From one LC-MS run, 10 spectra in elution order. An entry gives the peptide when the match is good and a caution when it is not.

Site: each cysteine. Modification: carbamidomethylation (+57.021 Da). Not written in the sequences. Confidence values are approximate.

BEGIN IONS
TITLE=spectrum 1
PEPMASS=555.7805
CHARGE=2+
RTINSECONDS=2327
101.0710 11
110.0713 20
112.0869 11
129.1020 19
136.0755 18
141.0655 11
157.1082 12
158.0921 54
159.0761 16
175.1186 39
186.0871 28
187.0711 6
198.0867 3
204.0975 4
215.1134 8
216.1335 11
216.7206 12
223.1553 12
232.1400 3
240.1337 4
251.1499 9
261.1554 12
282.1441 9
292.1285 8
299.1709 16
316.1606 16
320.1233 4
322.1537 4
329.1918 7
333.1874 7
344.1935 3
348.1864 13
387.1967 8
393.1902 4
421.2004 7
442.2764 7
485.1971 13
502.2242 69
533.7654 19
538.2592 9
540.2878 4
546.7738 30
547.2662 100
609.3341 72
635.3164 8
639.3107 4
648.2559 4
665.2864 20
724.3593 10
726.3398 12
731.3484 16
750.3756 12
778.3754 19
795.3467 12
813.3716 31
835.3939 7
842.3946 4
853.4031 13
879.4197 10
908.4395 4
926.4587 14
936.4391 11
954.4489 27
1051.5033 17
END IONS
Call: unknown

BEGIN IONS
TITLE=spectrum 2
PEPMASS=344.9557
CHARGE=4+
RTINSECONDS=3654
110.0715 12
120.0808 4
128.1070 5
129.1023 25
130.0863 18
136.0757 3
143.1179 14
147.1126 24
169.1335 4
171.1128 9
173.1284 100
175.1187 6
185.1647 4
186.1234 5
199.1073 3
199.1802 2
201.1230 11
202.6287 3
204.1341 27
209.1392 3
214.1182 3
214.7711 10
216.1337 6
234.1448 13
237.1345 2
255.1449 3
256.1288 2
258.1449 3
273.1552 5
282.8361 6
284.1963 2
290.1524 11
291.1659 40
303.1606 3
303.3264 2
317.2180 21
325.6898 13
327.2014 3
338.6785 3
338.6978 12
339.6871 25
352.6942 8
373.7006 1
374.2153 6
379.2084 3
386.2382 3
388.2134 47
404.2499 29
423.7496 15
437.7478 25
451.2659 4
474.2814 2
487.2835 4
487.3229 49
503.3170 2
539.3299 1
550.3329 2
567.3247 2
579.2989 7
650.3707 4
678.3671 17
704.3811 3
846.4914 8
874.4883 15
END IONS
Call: GIHDRVPVVLGSK
Match probability: 0.99
Molecular formula: C61H105N19O17
Precursor mass error: +0.1 ppm
Specificity: one end was not made by the enzyme
Explained peaks: {"110.0715": "H immonium", "129.1023": "y1-H2O+", "130.0863": "y1-NH3+", "143.1179": "a2+", "147.1126": "y1+", "171.1128": "b2+", "202.6287": "y4++", "216.1337": "y2-H2O+", "234.1448": "y2+", "258.1449": "internal LGS", "273.1552": "y3-H2O+", "290.1524": "b5++", "291.1659": "y3+", "339.6871": "b6++", "379.2084": "b7-H2O++", "386.2382": "y4-H2O+", "388.2134": "b7++", "404.2499": "y4+", "437.7478": "b8++", "487.2835": "b9++", "503.3170": "y5+", "579.2989": "b5+", "650.3707": "a6+", "678.3671": "b6+", "846.4914": "a8+", "874.4883": "b8+"}

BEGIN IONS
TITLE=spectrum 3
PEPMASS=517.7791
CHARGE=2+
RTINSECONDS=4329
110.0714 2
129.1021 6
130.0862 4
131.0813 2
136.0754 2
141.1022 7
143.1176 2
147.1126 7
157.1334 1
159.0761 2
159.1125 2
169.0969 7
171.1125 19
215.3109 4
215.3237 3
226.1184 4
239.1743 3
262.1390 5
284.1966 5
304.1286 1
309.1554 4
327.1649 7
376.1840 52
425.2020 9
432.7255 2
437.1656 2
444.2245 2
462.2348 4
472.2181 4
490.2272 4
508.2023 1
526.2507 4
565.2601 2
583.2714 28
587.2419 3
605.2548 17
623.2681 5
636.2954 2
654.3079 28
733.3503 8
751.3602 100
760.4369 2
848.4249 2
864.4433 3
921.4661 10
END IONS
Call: LGIPLDEQK with a sodium ion in place of a proton (+21.982 Da) (unlocalised)
Match probability: 0.90
Explained peaks: {"129.1021": "y1-H2O+", "130.0862": "y1-NH3+", "143.1176": "a2+", "147.1126": "y1+", "171.1125": "b2+", "284.1966": "b3+", "376.1840": "y6++", "432.7255": "y7++", "508.2023": "internal LD[Cation:Na]EQ", "605.2548": "internal PLD[Cation:Na]EQ", "636.2954": "y5-H2O+", "654.3079": "y5+", "733.3503": "y6-H2O+", "751.3602": "y6+", "864.4433": "y7+", "921.4661": "y8+"}

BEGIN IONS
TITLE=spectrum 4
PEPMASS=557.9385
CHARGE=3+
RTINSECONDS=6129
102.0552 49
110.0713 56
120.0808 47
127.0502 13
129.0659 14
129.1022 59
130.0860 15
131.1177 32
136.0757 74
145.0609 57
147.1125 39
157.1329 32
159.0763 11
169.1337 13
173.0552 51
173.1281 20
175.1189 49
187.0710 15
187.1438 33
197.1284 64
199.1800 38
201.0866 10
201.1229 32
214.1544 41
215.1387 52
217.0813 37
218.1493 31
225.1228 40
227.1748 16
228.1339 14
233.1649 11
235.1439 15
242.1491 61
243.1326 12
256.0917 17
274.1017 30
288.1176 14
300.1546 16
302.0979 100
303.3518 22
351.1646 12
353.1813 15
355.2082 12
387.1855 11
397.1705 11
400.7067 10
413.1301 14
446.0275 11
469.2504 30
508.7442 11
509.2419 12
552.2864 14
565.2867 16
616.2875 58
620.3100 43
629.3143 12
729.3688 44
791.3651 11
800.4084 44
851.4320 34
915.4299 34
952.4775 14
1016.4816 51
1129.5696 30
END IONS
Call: N[Deamidated]GELQITDALM[Oxidation]NHAK
Match probability: 0.90
Molecular formula: C69H114N20O26S
Precursor mass error: +0.2 ppm
Explained peaks: {"102.0552": "E immonium", "110.0713": "H immonium", "129.1022": "y1-H2O+", "130.0860": "y1-NH3+", "145.0609": "a2+", "147.1125": "y1+", "159.0763": "internal GE-CO", "173.0552": "b2+", "187.0710": "internal GE", "187.1438": "internal IT-CO", "197.1284": "internal IT-H2O", "201.1229": "y2-NH3+", "214.1544": "internal LQ-CO", "215.1387": "internal IT", "217.0813": "internal TD", "218.1493": "y2+", "225.1228": "internal EL-H2O", "242.1491": "internal LQ", "243.1326": "internal EL", "274.1017": "a3+", "288.1176": "internal TDA", "300.1546": "internal GEL", "302.0979": "b3+", "355.2082": "y3+", "397.1705": "b4-H2O+", "400.7067": "y7++", "469.2504": "y4+", "508.7442": "y9++", "509.2419": "y9++ M+1", "552.2864": "y5-CH4SO+", "565.2867": "y10++", "616.2875": "y5+", "620.3100": "y11-H2O++", "629.3143": "y11++", "729.3688": "y6+", "800.4084": "y7+", "851.4320": "y8-CH4SO+", "915.4299": "y8+", "952.4775": "y9-CH4SO+", "1016.4816": "y9+", "1129.5696": "y10+"}

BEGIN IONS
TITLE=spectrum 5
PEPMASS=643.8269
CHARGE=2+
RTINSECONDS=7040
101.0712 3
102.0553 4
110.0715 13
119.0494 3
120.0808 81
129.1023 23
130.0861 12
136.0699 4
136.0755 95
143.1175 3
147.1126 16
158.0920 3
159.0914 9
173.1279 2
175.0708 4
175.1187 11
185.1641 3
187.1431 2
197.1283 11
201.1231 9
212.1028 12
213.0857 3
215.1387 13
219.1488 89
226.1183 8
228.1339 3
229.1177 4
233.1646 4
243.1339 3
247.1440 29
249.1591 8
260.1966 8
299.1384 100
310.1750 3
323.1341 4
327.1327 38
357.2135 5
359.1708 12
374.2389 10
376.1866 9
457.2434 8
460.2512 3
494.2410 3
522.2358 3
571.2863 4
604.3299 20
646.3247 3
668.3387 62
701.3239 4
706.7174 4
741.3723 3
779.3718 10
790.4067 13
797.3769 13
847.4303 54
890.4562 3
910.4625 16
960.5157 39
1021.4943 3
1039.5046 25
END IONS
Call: FVEIEPNFYK as its M+1 isotope
Match probability: 0.99
Molecular formula: C63H88N12O17
Explained peaks: {"102.0553": "E immonium", "120.0808": "F immonium", "129.1023": "y1-H2O+", "130.0861": "y1-NH3+", "136.0755": "Y immonium", "147.1126": "y1+", "201.1231": "internal VE-CO", "212.1028": "internal PN", "215.1387": "internal EI-CO", "219.1488": "a2+", "229.1177": "internal VE", "243.1339": "internal EI", "247.1440": "b2+", "310.1750": "y2+", "359.1708": "internal PNF", "376.1866": "b3+", "457.2434": "y3+", "522.2358": "internal PNFY", "571.2863": "y4+", "668.3387": "y5+", "779.3718": "y6-H2O+", "797.3769": "y6+", "910.4625": "y7+", "1021.4943": "y8-H2O+", "1039.5046": "y8+"}

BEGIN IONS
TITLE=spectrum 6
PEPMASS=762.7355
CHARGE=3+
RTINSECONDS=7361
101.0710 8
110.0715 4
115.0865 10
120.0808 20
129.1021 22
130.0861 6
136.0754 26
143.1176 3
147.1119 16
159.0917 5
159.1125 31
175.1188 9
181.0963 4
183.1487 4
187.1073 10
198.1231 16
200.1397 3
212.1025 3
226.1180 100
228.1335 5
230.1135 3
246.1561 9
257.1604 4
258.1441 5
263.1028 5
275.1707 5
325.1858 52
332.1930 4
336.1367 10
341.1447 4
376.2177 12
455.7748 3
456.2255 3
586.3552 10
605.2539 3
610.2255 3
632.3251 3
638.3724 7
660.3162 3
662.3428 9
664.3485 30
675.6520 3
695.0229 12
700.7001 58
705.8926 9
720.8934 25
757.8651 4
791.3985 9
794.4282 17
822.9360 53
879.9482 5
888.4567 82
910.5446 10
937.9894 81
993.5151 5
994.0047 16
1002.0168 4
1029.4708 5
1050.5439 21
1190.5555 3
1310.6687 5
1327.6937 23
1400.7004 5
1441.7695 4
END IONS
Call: no reliable match

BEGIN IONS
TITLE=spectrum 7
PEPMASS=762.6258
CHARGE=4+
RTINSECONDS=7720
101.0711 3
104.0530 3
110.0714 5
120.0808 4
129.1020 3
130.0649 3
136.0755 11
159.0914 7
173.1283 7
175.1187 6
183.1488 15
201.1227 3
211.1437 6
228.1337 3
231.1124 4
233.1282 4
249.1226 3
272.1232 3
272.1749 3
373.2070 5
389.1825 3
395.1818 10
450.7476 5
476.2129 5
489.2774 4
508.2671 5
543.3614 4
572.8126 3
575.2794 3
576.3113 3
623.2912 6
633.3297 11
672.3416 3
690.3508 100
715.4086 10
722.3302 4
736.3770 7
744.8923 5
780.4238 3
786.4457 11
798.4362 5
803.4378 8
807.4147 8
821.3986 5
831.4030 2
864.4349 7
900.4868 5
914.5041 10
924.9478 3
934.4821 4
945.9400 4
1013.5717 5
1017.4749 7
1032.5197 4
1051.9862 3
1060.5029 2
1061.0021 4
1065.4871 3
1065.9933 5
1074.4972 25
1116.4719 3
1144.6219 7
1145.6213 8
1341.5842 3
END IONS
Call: WAHIDIAGPAYVEHTWGEN[Deamidated]PIGGSGVGVR as its M+1 isotope
Match probability: 0.55
Not ruled out: WAHIDIAGPAYVEHTWGENPIGGSGVGVR as its M+2 isotope (confidence 0.30)
Deamidation and a 13C precursor both add about 1 Da.
Explained peaks (best match): {"110.0714": "H immonium", "136.0755": "Y immonium", "159.0914": "W immonium", "175.1187": "y1+", "228.1337": "internal IGG", "389.1825": "internal GPAY", "395.1818": "b3+", "508.2671": "b4+", "623.2912": "b5+", "736.3770": "b6+", "807.4147": "b7+", "831.4030": "b15++", "864.4349": "b8+", "1017.4749": "b18++", "1032.5197": "b10+", "1065.9933": "b19-H2O++"}

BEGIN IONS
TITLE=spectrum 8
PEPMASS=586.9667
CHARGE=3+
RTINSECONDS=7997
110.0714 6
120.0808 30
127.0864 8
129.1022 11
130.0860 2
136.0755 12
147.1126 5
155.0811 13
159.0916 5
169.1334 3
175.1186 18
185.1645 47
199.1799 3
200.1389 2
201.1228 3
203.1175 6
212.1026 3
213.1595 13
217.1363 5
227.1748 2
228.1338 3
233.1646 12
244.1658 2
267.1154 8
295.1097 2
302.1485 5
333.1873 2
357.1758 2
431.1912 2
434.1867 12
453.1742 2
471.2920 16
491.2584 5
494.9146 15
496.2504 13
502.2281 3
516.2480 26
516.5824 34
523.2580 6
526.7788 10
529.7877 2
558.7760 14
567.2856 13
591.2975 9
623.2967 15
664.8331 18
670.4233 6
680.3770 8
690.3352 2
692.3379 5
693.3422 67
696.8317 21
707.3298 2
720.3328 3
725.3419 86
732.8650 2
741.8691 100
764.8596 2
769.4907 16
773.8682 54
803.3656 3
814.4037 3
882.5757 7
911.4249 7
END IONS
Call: unassigned

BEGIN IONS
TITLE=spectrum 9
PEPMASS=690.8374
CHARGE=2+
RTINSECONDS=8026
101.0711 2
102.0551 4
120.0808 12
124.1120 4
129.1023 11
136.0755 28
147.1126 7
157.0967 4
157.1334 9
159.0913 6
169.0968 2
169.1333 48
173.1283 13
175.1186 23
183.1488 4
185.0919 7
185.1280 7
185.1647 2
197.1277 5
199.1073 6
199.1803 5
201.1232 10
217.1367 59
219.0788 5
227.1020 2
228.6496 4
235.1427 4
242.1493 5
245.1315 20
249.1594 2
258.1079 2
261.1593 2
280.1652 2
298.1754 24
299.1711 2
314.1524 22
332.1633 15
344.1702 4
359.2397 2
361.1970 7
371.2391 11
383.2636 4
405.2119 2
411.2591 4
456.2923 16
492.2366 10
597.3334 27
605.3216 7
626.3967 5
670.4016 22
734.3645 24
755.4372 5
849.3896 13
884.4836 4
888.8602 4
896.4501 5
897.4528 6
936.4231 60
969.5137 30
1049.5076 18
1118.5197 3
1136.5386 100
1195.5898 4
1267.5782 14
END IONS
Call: not identified

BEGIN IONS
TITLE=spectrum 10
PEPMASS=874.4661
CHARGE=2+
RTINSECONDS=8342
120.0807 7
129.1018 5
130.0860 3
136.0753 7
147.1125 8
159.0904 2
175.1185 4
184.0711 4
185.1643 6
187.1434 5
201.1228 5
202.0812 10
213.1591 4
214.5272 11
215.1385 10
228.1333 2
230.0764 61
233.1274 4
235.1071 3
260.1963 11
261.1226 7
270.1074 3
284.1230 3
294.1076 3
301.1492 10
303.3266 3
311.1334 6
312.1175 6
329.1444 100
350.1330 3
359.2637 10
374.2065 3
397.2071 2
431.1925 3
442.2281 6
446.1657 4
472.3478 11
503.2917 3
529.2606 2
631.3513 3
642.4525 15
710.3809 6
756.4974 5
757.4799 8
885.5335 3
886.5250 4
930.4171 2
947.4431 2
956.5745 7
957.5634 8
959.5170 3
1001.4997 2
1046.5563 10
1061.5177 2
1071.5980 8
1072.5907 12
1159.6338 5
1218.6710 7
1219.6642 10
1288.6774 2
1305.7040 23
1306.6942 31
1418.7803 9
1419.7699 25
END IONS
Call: NDVISFDAENGILVLK as its M+1 isotope
Match probability: 0.55
Not ruled out: NDVISFDAEN[Deamidated]GILVLK (confidence 0.40)
Deamidation and a 13C precursor both add about 1 Da.
Explained peaks (best match): {"120.0807": "F immonium", "129.1018": "y1-H2O+", "130.0860": "y1-NH3+", "147.1125": "y1+", "185.1643": "internal VI-CO", "201.1228": "internal IS", "202.0812": "a2+", "213.1591": "internal VI", "230.0764": "b2+", "235.1071": "internal SF", "260.1963": "y2+", "301.1492": "a3+", "311.1334": "b3-H2O+", "312.1175": "b3-NH3+", "329.1444": "b3+", "350.1330": "internal SFD", "359.2637": "y3+", "442.2281": "b4+", "472.3478": "y4+", "529.2606": "b5+", "642.4525": "y6+", "756.4974": "y7+", "885.5335": "y8+", "956.5745": "y9+", "1071.5980": "y10+", "1218.6710": "y11+", "1219.6642": "y11+ M+1", "1288.6774": "y12-NH3+", "1305.7040": "y12+", "1418.7803": "y13+"}

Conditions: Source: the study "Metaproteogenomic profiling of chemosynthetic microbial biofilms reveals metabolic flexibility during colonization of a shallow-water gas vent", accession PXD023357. Proteins extracted in Laemmli buffer with DTT, sonication, 95 °C, then urea; SDS-PAGE in-gel tryptic digest; label-free nanoLC-MS/MS on C18 with Q Exactive HF, data-dependent top-20 HCD; X!Tandem search against metagenomes. Sample conditions: organism: microbial mat metagenome (Epsilon- and Gammaproteobacteria); material: filamentous microbial biofilm; setting: shallow-water marine gas vent, about 3 m depth; extract: total protein, Laemmli buffer and urea, in-gel trypsin digest; method: label-free nanoLC-MS/MS, C18, Q Exactive HF, data-dependent acquisition. Proteins were cut into peptides with trypsin.